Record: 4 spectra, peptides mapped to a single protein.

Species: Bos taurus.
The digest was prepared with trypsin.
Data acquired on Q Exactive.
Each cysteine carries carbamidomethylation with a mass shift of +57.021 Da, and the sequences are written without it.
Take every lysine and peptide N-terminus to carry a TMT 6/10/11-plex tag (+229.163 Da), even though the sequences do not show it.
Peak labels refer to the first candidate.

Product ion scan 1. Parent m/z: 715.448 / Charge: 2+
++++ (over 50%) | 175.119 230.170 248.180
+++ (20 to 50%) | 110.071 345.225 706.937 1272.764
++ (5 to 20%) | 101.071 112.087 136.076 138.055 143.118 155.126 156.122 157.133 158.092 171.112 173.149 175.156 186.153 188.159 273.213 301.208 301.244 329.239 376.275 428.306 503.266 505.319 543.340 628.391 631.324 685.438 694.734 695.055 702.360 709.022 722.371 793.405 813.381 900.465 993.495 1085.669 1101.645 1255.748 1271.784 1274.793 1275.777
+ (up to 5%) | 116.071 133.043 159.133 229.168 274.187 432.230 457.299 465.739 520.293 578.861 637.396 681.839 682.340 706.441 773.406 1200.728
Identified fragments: y1+ (175.119), y2+ (274.187), y3+ (345.225), y8+ (1101.645), b1+ (329.239), b2+ (428.306), b6+ (1085.669), b6++ (543.340), b7++ (578.861), b8++ (628.391), y1-NH3+ (158.092), a1+ (301.244), prec-H2O++ (706.441), prec-NH3++ (706.937), imm(R-NH3) (112.087), tag ion (230.170)
Match: VVNKADAVR
Certainty: near certain, 98%

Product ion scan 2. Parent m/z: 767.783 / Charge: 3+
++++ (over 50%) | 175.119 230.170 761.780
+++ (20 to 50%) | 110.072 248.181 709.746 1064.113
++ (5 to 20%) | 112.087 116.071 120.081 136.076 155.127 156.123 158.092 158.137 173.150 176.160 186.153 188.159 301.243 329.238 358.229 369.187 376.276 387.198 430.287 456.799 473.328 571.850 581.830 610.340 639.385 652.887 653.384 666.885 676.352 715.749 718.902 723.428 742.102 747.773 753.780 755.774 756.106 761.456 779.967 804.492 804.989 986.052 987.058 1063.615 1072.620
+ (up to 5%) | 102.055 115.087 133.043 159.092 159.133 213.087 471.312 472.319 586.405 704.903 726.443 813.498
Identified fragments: y1+ (175.119), y3+ (387.198), y12++ (813.498), y15++ (987.058), b1+ (329.238), b2+ (430.287), b4+ (676.352), b6++ (581.830), b7++ (610.340), b8++ (666.885), b9++ (723.428), b10++ (779.967), b15++ (1064.113), y1-NH3+ (158.092), y3-H2O+ (369.187), y12-H2O++ (804.492), y12-NH3++ (804.989), a1+ (301.243), prec-H2O+++ (761.780), imm(E) (102.055), imm(R-NH3) (112.087), tag ion (230.170)
Match: VTMDKEGLLLLSRPDR
Certainty: near certain, 99%

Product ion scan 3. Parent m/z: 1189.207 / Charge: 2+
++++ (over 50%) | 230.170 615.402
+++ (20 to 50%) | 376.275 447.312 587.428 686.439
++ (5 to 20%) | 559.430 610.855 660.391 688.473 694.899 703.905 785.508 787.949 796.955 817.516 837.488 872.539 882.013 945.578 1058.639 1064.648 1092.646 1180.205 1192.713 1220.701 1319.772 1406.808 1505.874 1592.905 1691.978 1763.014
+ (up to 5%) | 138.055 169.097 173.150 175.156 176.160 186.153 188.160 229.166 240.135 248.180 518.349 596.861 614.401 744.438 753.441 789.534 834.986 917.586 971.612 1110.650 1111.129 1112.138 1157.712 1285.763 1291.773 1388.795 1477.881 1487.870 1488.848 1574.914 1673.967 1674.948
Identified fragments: y1+ (376.275), y2+ (447.312), y3+ (518.349), y4+ (615.402), y5+ (686.439), y6+ (785.508), y7+ (872.539), y8+ (971.612), y9+ (1058.639), y10+ (1157.712), y11+ (1285.763), b1+ (587.428), b2+ (688.473), b3+ (817.516), b4+ (945.578), b5+ (1092.646), b6+ (1220.701), b7+ (1319.772), b8+ (1406.808), b8++ (703.905), b9+ (1505.874), b9++ (753.441), b10+ (1592.905), b10++ (796.955), b11+ (1691.978), b12+ (1763.014), b12++ (882.013), b8-H2O+ (1388.795), b8-H2O++ (694.899), b9-H2O+ (1487.870), b9-NH3+ (1488.848), b9-H2O++ (744.438), b10-H2O++ (787.949), b11-H2O+ (1673.967), b11-NH3+ (1674.948), b11-H2O++ (837.488), a1+ (559.430), a4+ (917.586), a5+ (1064.648), a6+ (1192.713), a7+ (1291.773), a9+ (1477.881), prec-H2O++ (1180.205), int AP (169.097), int APA (240.135), tag ion (230.170)
Match: KTEQFQVSVSVAPAAK
Certainty: near certain, 99%

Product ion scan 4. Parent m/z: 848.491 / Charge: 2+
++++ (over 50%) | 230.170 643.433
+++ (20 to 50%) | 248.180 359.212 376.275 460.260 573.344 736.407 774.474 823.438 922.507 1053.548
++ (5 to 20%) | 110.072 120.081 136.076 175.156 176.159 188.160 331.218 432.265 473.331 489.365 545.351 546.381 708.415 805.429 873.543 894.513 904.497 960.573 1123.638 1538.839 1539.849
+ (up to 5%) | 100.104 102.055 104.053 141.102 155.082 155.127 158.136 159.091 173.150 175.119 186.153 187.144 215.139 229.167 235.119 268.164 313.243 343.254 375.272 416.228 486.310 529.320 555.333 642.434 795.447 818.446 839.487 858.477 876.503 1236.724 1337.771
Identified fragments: y1+ (376.275), y3+ (546.381), y4+ (643.433), y5+ (774.474), y6+ (873.543), y7+ (960.573), y8+ (1123.638), y9+ (1236.724), y10+ (1337.771), b1+ (359.212), b2+ (460.260), b3+ (573.344), b4+ (736.407), b5+ (823.438), b6+ (922.507), b7+ (1053.548), b3-H2O+ (555.333), b5-H2O+ (805.429), b6-H2O+ (904.497), a1+ (331.218), a2+ (432.265), a3+ (545.351), a4+ (708.415), a5+ (795.447), a6+ (894.513), prec-H2O++ (839.487), int PG (155.082), int TL-CO (187.144), int TL (215.139), int PGL (268.164), imm(E) (102.055), imm(M) (104.053), imm(Y) (136.076), tag ion (230.170)
Match: ETLYSVMPGLK
Certainty: near certain, 99%

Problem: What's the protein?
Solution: Inter-alpha-trypsin inhibitor heavy chain H4 (ITIH4, Q3T052).

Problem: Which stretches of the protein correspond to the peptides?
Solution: VVNKADAVR (58-66), KTEQFQVSVSVAPAAK (125-140), ETLYSVMPGLK (802-812), VTMDKEGLLLLSRPDR (813-828).

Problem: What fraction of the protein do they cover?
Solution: 6% of the protein: 52 of 916 residues.